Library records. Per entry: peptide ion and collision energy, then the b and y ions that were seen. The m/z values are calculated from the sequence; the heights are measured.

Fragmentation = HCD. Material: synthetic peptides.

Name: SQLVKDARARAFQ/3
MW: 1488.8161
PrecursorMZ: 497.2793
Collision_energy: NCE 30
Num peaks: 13
147.076 8 y1
216.098 28 b2
329.182 10 b3
410.233 100 y7++
428.250 3 b4
467.746 3 y8++
485.277 1 b9++
531.794 15 y9++
581.328 38 y10++
637.870 86 y11++
671.372 19 b6
672.381 7 b12++
701.899 3 y12++

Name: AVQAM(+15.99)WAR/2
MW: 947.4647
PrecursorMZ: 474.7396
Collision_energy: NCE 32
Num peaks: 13
171.113 55 b2
175.119 27 y1
246.156 30 y2
290.139 8 y4++
299.171 22 b3
325.658 1 y5++
370.208 5 b4
389.687 7 y6++
432.235 55 y3
439.221 3 y7++
579.271 30 y4
650.308 85 y5
778.366 100 y6

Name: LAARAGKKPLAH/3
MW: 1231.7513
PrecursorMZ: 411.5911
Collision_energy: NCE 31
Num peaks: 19
156.077 100 y1
185.128 9 b2
219.129 20 y4++
227.114 33 y2
283.176 5 y5++
340.198 8 y3
398.761 31 b8++
412.267 23 b4
437.251 58 y4
447.288 6 b9++
483.304 5 b5
489.304 2 y9++
503.830 3 b10++
524.822 37 y10++
560.341 87 y11++
565.346 6 y5
668.420 34 b7
796.515 8 b8
893.568 6 b9